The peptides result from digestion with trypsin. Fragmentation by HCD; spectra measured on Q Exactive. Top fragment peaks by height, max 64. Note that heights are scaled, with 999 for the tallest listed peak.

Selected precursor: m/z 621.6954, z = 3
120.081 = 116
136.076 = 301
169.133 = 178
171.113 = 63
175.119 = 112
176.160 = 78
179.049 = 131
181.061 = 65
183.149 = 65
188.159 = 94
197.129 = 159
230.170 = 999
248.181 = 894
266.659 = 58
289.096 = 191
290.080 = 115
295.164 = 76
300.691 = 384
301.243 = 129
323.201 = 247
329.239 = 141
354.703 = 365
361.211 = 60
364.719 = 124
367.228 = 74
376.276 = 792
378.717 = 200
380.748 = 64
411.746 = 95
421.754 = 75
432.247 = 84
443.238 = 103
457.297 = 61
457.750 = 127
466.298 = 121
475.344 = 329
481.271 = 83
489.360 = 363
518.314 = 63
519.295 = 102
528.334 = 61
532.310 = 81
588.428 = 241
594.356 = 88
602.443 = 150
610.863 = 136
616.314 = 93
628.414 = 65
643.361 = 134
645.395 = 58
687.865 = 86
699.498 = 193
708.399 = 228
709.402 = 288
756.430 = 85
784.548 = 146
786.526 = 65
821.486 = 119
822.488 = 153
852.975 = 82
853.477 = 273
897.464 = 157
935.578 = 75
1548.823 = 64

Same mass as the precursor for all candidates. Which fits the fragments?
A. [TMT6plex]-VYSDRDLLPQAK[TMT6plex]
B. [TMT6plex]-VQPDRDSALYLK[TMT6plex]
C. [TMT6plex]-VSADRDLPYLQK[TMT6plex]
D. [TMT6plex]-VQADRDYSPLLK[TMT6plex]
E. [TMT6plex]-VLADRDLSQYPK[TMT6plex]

D, that is, [TMT6plex]-VQADRDYSPLLK[TMT6plex].

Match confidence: secure
Labelled peaks: 376.28 = y(1), 489.36 = y(2), 602.44 = y(3), 699.50 = y(4), 786.53 = y(5), 610.86 = y(8) 2+, 329.24 = b(1), 457.30 = b(2), 528.33 = b(3), 643.36 = b(4), 457.75 = b(6) 2+, 687.87 = b(10) 2+, 466.30 = y(6)-H2O 2+, 897.46 = b(6)-NH3, 301.24 = a(1), 136.08 = Y immonium, 230.17 = whole tag